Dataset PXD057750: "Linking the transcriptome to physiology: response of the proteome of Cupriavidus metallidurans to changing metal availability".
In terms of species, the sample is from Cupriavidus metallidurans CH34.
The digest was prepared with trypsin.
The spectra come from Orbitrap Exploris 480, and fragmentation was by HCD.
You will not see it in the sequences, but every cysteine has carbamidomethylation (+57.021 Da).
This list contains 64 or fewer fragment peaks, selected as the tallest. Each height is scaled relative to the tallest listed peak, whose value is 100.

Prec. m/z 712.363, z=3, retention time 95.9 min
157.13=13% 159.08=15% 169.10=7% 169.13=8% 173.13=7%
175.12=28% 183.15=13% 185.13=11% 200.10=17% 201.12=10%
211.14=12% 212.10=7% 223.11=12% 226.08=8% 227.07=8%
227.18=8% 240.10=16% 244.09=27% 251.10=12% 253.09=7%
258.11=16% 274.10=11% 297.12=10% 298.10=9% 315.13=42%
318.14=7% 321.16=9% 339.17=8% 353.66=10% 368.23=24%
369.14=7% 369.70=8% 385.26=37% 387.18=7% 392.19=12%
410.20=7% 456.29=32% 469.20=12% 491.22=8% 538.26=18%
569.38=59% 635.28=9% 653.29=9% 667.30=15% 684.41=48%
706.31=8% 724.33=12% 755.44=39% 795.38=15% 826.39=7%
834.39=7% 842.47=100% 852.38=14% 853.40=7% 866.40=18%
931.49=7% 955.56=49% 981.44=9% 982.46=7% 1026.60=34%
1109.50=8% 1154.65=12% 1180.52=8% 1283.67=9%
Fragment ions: 175.12: y1 | 385.26: y3 | 456.29: y4 | 569.38: y5 | 684.41: y6 | 755.44: y7 | 842.47: y8 | 955.56: y9 | 1026.60: y10 | 1154.65: y11 | 1283.67: y12 | 244.09: b2 | 315.13: b3 | 469.20: b5 | 653.29: b7 | 724.33: b8 | 852.38: b9 | 981.44: b10 | 1109.50: b11 | 1180.52: b12 | 368.23: y3-NH3 | 226.08: b2-H2O | 227.07: b2-NH3 | 297.12: b3-H2O | 298.10: b3-NH3 | 635.28: b7-H2O | 706.31: b8-H2O | 834.39: b9-H2O | 157.13: int AL-CO | 159.08: int SA | 169.10: int AP | 173.13: int LS-CO | 183.15: int PL-CO | 185.13: int AL | 200.10: int AQ | 201.12: int LS | 211.14: int PL | 240.10: int QE-H2O | 258.11: int QE | 274.10: int SAD | 339.17: int PGPS | 410.20: int PGPSA | 538.26: int PGPSAQ
Sequence: QDAPGPSAQEQALSADLAPLR, probability 99%
Mods: none
Share of listed intensity explained: 81%
Protein: Bifunctional chorismate mutase/prephenate dehydratase (pheA, Q1LQH4)
Residues: 20-40
Species: Cupriavidus metallidurans
Measured neutral mass: 2134.067 Da
Residues the ladder does not order: Q1-D2, P4-G5, P6-S7, P19-L20